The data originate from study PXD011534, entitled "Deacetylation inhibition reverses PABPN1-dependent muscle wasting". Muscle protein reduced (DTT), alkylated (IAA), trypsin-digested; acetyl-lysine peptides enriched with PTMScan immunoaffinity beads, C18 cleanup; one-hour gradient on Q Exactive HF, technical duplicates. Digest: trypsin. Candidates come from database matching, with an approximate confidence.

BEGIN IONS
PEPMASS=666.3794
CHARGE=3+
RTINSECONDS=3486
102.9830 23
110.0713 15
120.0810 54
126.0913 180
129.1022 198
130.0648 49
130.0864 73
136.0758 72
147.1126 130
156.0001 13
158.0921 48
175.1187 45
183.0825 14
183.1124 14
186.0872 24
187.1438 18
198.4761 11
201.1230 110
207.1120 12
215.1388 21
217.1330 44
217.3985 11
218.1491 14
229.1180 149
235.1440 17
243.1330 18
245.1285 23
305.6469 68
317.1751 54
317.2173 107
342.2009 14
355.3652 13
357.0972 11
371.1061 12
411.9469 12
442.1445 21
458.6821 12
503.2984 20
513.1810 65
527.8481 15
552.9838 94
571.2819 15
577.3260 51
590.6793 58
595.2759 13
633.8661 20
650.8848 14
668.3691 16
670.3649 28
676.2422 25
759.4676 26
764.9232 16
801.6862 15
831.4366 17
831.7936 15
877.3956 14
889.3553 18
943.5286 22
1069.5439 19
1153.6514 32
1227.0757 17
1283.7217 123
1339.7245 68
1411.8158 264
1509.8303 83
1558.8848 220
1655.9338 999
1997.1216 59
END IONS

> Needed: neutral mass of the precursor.
From (m/z − 1.00728) × 3 we get 1996.116 Da.

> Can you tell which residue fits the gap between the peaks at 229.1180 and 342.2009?
gap=113.0829; residue=leucine or isoleucine (L/I); residue mass=113.0841

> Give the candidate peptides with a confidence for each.
IDIPFKGRPQATVAWK[+42.0106]K
Reliability: 99%
Could also be: none found

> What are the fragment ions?
y1 (147.1126) | y2 (317.2173) | y3 (503.2984) | y11 (1283.7217) | y12 (1411.8158) | y13 (1558.8848) | y14 (1655.9338) | b2 (229.1180) | b3 (342.2009) | y1-18 (129.1022) | y1-17 (130.0864) | a2 (201.1230) | precursor (1997.1216) | internal-PF-28 (217.1330) | internal-PF (245.1285) | Imm-F (120.0810) | Imm-K(ac)-17 (126.0913)

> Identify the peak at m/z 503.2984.
The ion y3 gives the peak at m/z 503.2984; it corresponds to the last 3 residues (WKK), charge 1+.

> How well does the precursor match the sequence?
Using the theoretical m/z of 666.3825, one obtains an error of -4.7 ppm.

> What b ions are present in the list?
b2 and b3.